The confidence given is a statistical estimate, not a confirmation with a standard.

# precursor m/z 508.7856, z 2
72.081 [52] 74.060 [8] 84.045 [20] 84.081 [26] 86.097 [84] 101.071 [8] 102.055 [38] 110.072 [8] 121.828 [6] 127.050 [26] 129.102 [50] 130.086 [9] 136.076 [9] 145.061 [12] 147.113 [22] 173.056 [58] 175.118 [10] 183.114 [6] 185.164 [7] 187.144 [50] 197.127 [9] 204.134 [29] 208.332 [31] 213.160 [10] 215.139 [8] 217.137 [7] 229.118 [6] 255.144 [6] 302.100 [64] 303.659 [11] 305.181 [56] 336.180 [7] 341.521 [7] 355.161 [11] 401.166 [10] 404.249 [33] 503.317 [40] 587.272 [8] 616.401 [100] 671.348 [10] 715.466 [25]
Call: GDEVIVVTGK, 99%
Precursor mass error: +1.6 ppm | Share of listed intensity explained: 76% | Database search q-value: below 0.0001 | Protein: Large ribosomal subunit protein uL24 (rplX, A0A081V0X5) | Protein positions: 7-16
Peak identities: 72.081 = immonium V, 74.060 = immonium T, 84.045 = immonium E-H2O, 84.081 = immonium K-NH3, 86.097 = immonium L/I, 102.055 = immonium E, 129.102 = y1-H2O, 130.086 = y1-NH3, 145.061 = a2, 147.113 = y1, 173.056 = b2, 185.164 = int(VI-CO), 204.134 = y2, 213.160 = int(VI), 229.118 = int(EV), 302.100 = b3, 305.181 = y3, 401.166 = b4, 404.249 = y4, 503.317 = y5, 616.401 = y6, 715.466 = y7

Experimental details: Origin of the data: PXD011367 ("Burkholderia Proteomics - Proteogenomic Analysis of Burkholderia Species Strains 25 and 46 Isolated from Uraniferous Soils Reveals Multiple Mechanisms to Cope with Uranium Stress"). This sample is of Burkholderia sp. H5.7(2011) origin. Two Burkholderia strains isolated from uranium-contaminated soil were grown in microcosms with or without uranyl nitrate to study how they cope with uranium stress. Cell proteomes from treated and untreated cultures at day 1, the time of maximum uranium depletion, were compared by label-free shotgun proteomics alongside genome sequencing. Proteins were proteolysed with trypsin. Instrument: Q Exactive.